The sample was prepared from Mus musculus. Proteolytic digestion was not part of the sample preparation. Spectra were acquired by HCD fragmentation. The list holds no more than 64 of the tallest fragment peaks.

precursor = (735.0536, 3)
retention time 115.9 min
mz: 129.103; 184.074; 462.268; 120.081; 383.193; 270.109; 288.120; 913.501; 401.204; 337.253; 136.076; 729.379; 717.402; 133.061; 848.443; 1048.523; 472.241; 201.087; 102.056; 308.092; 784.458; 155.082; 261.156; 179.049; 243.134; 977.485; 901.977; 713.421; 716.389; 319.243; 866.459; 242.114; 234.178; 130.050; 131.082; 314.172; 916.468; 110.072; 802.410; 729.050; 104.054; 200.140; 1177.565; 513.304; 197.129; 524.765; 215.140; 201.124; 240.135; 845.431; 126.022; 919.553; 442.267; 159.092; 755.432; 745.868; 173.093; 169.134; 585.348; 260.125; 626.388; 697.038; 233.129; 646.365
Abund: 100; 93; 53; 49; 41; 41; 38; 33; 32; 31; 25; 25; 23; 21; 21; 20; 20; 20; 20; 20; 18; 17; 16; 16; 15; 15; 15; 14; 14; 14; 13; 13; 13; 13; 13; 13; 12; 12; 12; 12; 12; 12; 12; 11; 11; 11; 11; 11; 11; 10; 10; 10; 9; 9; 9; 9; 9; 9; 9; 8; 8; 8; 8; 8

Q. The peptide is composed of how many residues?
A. Number of residues: 20.

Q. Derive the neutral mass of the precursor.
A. 2202.139 Da = 3 × (m/z − 1.00728).

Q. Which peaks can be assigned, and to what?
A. {"y1+ +N": 133.061, "y2+ +K": 261.156, "y2++": 131.082, "y5+ +RTQ": 646.365, "y6+ +A": 717.402, "y7+ +M": 848.443, "y8+ +E": 977.485, "y9+ +A": 1048.523, "y9++": 524.765, "y10+ +E": 1177.565, "y13++ +AEI": 745.868, "y14++ +I": 802.410, "y15++ +K": 866.459, "y16++ +A": 901.977, "b1+ +[Acetyl]-S": 130.050, "b3+ +GT": 288.120, "b4+ +L": 401.204, "b5+ +A": 472.241, "b7+ +KI": 713.421, "b8+ +A": 784.458, "b9+ +E": 913.501, "b3-H2O+": 270.109, "b4-H2O+": 383.193, "a1+": 102.056, "a3+": 260.125, "precursor-H2O+++": 729.050, "precursor-NH3+++": 729.379, "internal AE-CO": 173.093, "internal TL-H2O": 197.129, "internal AK": 200.140, "internal AE": 201.087, "internal TL": 215.140, "internal EI": 243.134, "internal IAE": 314.172, "internal KIAE": 442.267, "imm(M)": 104.054}

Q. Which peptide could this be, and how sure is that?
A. [Acetyl]-SGTLAKIAEIEAEMARTQKN
Probability: 99%

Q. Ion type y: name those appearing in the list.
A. y1, y2, y5, y6, y7, y8, y9, y10, y13, y14, y15 and y16.

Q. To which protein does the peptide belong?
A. Developmentally-regulated GTP-binding protein 1 (Drg1, P32233), residues 2 to 21.